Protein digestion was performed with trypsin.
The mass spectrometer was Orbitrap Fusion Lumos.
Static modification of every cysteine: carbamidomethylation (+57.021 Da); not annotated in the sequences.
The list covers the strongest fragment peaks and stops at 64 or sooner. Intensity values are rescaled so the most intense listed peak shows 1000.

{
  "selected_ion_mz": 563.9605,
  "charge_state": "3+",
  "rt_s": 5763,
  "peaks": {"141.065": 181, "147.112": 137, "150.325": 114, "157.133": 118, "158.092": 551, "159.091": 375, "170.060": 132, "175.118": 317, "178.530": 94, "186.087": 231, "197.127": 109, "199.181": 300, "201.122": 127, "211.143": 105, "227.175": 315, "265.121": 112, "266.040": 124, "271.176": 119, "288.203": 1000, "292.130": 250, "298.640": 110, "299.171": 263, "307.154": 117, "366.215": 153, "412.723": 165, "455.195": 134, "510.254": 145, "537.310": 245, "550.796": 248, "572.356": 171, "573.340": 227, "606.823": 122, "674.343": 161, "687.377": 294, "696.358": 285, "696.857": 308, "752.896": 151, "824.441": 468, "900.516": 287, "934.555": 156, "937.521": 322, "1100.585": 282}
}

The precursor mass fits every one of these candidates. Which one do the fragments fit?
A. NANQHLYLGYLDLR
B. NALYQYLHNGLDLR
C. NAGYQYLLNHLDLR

B

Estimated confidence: very strong
Assigned peaks:
ion	m/z
a2	158.092
y1	175.118
b2	186.087
a3	271.176
y2	288.203
internal YQ	292.130
b3	299.171
y7++	412.723
internal YQY	455.195
y9++	550.796
y5	573.340
y6	687.377
y11++	696.358
y11++ isotope	696.857
y12++	752.896
y7	824.441
y8	937.521
y9	1100.585